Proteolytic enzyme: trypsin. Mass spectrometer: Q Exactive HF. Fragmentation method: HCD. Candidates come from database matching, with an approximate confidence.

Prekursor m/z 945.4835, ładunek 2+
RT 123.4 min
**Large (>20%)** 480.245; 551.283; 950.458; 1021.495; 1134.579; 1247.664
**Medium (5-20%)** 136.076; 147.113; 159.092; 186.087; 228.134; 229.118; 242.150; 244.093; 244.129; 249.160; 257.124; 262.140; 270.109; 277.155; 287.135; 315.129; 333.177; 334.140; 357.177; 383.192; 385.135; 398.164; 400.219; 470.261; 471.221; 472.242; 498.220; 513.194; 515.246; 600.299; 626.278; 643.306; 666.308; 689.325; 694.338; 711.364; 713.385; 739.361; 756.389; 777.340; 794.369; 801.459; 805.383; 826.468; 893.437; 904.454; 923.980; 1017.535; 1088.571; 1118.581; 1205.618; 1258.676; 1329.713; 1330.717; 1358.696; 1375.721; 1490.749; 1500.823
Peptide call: LDK[Carbamyl]DQLIAGVQDAFADK
Confidence in the match: very likely
Alternatives: -
PTMs: carbamylation on K3
Chemical formula: C82H132N22O29
Theoretical neutral mass: 1888.9531 Da
Precursor error: -0.3 ppm
Matched intensity: 69%
Cleavages seen: 15 of 16
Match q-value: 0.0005
Measured neutral mass: 1888.952 Da
Order not shown by the fragments: L1-D2
Labelled peaks: 147.113 (y1) | 262.140 (y2) | 333.177 (y3) | 480.245 (y4) | 551.283 (y5) | 666.308 (y6) | 794.369 (y7) | 893.437 (y8) | 950.458 (y9) | 1021.495 (y10) | 1134.579 (y11) | 1247.664 (y12) | 1375.721 (y13) | 1490.749 (y14) | 229.118 (b2) | 400.219 (b3) | 515.246 (b4) | 643.306 (b5) | 756.389 (b6) | 244.129 (y2-H2O) | 777.340 (y7-NH3) | 1358.696 (y13-NH3) | 383.192 (b3-NH3) | 498.220 (b4-NH3) | 626.278 (b5-NH3) | 739.361 (b6-NH3) | 228.134 (internal VQ) | 242.150 (internal QL) | 244.093 (internal DQ) | 287.135 (internal DK[Carbamyl]) | 315.129 (internal QDA) | 334.140 (internal DAF) | 357.177 (internal DQL) | 470.261 (internal DQLI)